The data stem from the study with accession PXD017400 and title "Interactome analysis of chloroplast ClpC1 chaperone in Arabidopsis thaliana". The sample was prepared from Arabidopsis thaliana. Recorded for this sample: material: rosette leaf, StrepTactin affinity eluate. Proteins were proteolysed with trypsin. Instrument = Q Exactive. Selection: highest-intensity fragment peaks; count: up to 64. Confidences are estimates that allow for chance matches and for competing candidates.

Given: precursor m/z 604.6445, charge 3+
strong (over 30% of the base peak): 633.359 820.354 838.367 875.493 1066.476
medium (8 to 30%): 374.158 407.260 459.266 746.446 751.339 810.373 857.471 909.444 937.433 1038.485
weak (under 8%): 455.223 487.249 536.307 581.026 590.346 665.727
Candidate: SSFRESGSVEIPEFLK, strong
Modifications: none
Calculated monoisotopic mass: 1810.9101 Da
Share of listed intensity explained: 88%
Backbone bonds with an ion: 7 of 15
Neutral mass: 1810.912 Da
Termini: one end was not made by the enzyme
Assigned peaks: 407.260: y3, 536.307: y4, 633.359: y5, 746.446: y6, 751.339: b7, 810.373: a8, 820.354: b8-H2O, 838.367: b8, 857.471: y7-H2O, 875.493: y7, 909.444: a9, 937.433: b9, 1038.485: a10, 1066.476: b10